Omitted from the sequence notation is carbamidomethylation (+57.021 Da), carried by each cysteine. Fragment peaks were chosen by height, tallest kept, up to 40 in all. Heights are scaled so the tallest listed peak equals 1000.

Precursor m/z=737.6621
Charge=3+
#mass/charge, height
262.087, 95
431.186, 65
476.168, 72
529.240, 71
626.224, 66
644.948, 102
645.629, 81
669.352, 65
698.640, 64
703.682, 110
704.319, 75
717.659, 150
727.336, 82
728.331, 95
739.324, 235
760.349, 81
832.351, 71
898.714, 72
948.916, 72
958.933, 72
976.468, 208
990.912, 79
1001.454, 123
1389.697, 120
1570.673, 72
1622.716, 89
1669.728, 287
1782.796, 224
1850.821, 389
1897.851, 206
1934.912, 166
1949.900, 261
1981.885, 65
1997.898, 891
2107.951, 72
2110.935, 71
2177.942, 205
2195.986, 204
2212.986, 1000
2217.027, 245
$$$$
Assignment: TCVDIDECKETPQLCSQK
Confidence: uncertain
Identified fragments: {"y15": 1850.821, "y16": 1949.900, "b2": 262.087, "y13": 1622.716}

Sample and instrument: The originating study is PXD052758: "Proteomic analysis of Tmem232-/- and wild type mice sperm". Origin (species): Mus musculus. The study asks how loss of the transmembrane protein TMEM232 causes immotile, malformed sperm and male infertility in mice. Sperm from caudal epididymides of three Tmem232 knockout and three wild-type adult mice were compared by TMT-labelled quantitative proteomics. Sample conditions: material: sperm from caudal epididymis; time: 8 weeks old; multiplexed genotypes: Tmem232 knockout and wild type. Protease: trypsin. Recorded on timsTOF Pro. Note that fragments of known charge are reported as if singly charged.